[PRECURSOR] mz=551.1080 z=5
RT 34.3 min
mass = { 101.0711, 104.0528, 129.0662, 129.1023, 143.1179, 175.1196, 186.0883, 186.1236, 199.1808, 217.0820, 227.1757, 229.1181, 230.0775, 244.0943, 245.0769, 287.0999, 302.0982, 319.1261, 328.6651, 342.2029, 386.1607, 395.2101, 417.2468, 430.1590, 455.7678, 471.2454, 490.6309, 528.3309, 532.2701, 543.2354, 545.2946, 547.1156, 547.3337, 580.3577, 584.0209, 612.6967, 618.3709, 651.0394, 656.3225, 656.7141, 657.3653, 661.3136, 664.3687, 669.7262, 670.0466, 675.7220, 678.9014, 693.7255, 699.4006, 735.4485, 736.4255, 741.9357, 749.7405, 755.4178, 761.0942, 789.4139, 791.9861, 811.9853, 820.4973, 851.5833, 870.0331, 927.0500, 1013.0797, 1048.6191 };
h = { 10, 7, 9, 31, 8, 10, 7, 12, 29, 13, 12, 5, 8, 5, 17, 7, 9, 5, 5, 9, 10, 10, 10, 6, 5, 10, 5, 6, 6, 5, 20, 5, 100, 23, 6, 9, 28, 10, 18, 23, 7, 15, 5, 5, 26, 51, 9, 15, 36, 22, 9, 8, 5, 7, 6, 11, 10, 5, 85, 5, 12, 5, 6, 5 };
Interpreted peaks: 175.12 -> y1; 417.25 -> y3; 532.27 -> y4; 661.31 -> y5; 789.41 -> y6; 395.21 -> y6^2+; 678.90 -> y11^2+; 735.45 -> y12^2+; 490.63 -> y12^3+; 791.99 -> y13^2+; 528.33 -> y13^3+; 820.50 -> y14^2+; 547.33 -> y14^3+; 870.03 -> y15^2+; 580.36 -> y15^3+; 927.05 -> y16^2+; 618.37 -> y16^3+; 656.71 -> y17^3+; 1013.08 -> y18^2+; 675.72 -> y18^3+; 699.40 -> y19^3+; 761.09 -> y21^3+; 227.18 -> b2; 342.20 -> b3; 471.25 -> b4; 656.32 -> b6; 811.99 -> y14-17^2+; 199.18 -> a2; 129.07 -> AG internal; 186.09 -> GQ internal; 217.08 -> DE-28 internal; 229.12 -> LD internal; 230.08 -> DN internal; 244.09 -> AGD internal; 245.08 -> DE internal; 287.10 -> GDN internal; 302.10 -> DEG internal; 430.16 -> DEGQ internal; 101.07 -> imm. Q
Hits:
* LLDEGQAGDNVGLLLRGLKKEDIER 0.99
PTMs: none
Chemical formula: C118H203N35O40
Monoisotopic mass: 2750.4927 Da
Bond coverage: 17 of 24
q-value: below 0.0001
Protein match: Elongation factor Tu (tuf, B2UQY9)
Taxon: Akkermansia muciniphila
Observed mass: 2750.504 Da

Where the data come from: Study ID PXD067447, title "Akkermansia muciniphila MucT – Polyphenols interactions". Biological source: Akkermansia muciniphila ATCC BAA-835. Conditions of this sample: strain: MucT (ATCC BAA-835); material: cells; medium: basal medium; treatment: vehicle control; time: 12 h. For digestion, trypsin was used. The instrument was Orbitrap Exploris 480, and the fragmentation method was HCD.